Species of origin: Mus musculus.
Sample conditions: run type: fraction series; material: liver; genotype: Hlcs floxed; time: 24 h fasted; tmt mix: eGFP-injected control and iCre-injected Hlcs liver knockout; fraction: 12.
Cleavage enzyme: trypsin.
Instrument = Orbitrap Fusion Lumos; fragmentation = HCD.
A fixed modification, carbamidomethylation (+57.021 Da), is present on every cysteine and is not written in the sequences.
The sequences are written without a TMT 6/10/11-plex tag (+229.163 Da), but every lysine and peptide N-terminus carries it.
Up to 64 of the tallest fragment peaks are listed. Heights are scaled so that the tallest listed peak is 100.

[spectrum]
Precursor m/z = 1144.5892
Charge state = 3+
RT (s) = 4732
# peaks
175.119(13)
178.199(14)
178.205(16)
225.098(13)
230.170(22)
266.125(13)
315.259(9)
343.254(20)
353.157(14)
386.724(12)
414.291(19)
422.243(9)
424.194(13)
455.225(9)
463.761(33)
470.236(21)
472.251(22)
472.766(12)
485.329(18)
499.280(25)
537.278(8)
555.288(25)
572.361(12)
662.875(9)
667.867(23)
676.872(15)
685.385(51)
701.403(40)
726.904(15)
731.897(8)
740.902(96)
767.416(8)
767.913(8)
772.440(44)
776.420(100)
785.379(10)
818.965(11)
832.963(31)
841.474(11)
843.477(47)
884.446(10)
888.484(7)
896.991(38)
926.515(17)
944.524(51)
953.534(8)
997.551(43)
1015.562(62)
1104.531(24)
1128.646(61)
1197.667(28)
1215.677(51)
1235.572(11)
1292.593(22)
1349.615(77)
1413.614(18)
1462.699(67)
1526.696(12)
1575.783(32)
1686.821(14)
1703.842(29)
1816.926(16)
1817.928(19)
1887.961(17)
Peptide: LAASEAATAISHQAIQILGGM[Oxidation]GYVTEMPAER [0.55] / LAASEAATAISHQAIQILGGMGYVTEM[Oxidation]PAER [0.45]
From protein: Short-chain specific acyl-CoA dehydrogenase, mitochondrial (Acads, Q07417)
Organism: Mus musculus
Observed mass: 3430.746 Da
Assigned peaks, taking the likeliest candidate: 175.12 [y1]; 472.25 [y4]; 1413.61 [y13]; 1526.70 [y14]; 343.25 [b1]; 414.29 [b2]; 485.33 [b3]; 572.36 [b4]; 701.40 [b5]; 772.44 [b6]; 843.48 [b7]; 944.52 [b8]; 1015.56 [b9]; 1128.65 [b10]; 1215.68 [b11]; 676.87 [b12^2]; 740.90 [b13^2]; 776.42 [b14^2]; 832.96 [b15^2]; 896.99 [b16^2]; 953.53 [b17^2]; 455.23 [y4-17]; 1235.57 [y11-64]; 1292.59 [y12-64]; 1349.62 [y13-64]; 1462.70 [y14-64]; 1575.78 [y15-64]; 1703.84 [y16-64]; 1816.93 [y17-64]; 1887.96 [y18-64]; 926.52 [b8-18]; 997.55 [b9-18]; 1197.67 [b11-18]; 667.87 [b12-18^2]; 731.90 [b13-18^2]; 767.42 [b14-18^2]; 767.91 [b14-17^2]; 888.48 [b16-17^2]; 315.26 [a1]; 225.10 [SH internal]; 266.13 [HQ internal]; 353.16 [SHQ internal]; 424.19 [SHQA internal]; 230.17 [whole tag]; 1817.93 [y17-64 iso1]